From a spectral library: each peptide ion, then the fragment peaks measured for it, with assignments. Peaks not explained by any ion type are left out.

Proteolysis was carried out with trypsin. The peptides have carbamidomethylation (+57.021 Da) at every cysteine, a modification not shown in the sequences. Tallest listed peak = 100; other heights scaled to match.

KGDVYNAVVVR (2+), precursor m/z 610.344
101.108 (2) <a1+>
136.075 (6) <Y immonium>
143.118 (2) <int. AV-CO>
158.092 (2) <y1-NH3+>
168.113 (4) <b2-H2O+>
169.097 (6) <b2-NH3+>
171.113 (4) <int. AV>
175.119 (36) <y1+>
186.124 (8) <b2+>
199.144 (2) <int. VV>
257.160 (7) <y2-NH3+>
272.125 (2) <int. GDV>
274.187 (6) <y2+>
283.140 (8) <b3-H2O+>
284.124 (12) <b3-NH3+>
285.156 (4) <int. NAV>
301.150 (27) <b3+>
349.150 (6) <int. YNA>
356.229 (5) <y3-NH3+>
372.224 (23) <a4+>
373.255 (12) <y3+>
383.192 (2) <b4-NH3+>
384.223 (2) <int. NAVV>
400.218 (12) <b4+>
448.219 (5) <int. VYNA>
472.324 (12) <y4+>
535.286 (9) <a5+>
543.360 (24) <y5+>
563.282 (7) <b5+>
601.334 (6) <precursor-H2O++>
601.829 (13) <precursor-NH3++>
640.376 (3) <y6-NH3+>
657.403 (50) <y6+>
677.322 (2) <b6+>
748.363 (6) <b7+>
803.442 (2) <y7-NH3+>
820.466 (88) <y7+>
847.431 (6) <b8+>
919.538 (41) <y8+>
946.498 (5) <b9+>
1017.544 (2) <y9-NH3+>
1034.562 (26) <y9+>
1074.560 (2) <y10-NH3+>
1091.583 (100) <y10+>
Confidence in the match: 0.99